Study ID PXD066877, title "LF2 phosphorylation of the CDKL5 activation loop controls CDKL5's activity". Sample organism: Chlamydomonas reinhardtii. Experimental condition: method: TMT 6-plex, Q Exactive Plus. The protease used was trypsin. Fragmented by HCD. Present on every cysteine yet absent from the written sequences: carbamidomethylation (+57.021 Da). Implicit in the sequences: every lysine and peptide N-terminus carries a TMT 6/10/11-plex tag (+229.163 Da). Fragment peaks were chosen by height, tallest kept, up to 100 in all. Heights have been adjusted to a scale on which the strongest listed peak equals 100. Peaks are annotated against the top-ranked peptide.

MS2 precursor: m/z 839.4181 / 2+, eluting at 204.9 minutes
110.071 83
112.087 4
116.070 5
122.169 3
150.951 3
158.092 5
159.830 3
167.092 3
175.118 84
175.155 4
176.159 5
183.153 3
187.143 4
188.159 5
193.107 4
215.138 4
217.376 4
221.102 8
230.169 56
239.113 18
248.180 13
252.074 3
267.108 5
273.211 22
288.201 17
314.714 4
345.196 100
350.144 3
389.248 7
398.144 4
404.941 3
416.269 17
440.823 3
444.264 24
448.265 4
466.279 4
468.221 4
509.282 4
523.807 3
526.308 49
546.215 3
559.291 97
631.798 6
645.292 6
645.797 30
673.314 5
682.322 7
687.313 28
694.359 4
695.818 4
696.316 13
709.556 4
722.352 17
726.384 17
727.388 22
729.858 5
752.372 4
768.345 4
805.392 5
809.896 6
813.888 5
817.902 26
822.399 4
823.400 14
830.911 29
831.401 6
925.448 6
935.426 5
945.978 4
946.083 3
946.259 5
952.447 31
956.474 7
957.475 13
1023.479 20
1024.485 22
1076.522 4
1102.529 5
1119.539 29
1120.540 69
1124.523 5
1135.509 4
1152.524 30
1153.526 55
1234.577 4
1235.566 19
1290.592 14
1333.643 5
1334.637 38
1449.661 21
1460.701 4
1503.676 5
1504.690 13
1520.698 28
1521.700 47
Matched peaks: 175.118 (y1+), 288.201 (y2+), 389.248 (y3+), 526.308 (y4+), 726.384 (y6+), 956.474 (y8+), 1119.539 (y9+), 1234.577 (y10+), 1333.643 (y11+), 345.196 (b1+), 444.264 (b2+), 559.291 (b3+), 722.352 (b4+), 823.400 (b5+), 952.447 (b6+), 1023.479 (b7+), 1152.524 (b8+), 645.292 (b9++), 695.818 (b10++), 158.092 (y1-NH3+), 509.282 (y4-NH3+), 805.392 (b5-H2O+), 416.269 (a2+), 694.359 (a4+), 1124.523 (a8+), 830.911 (p-NH3++), 187.143 (TI-CO internal), 215.138 (TI internal), 221.102 (HT-H2O internal), 239.113 (HT internal), 267.108 (EH internal), 110.071 (imm H), 112.087 (imm R-NH3), 230.169 (cleaved tag), 1024.485 (b7+ isotope)
Top hit: DVDYTEAEHTIR - confident
Elemental formula: C69[13C]4H113N18[15N]O26 | Error: +0.5 ppm | Intensity explained: 56% | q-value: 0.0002 | Order taken from the database: none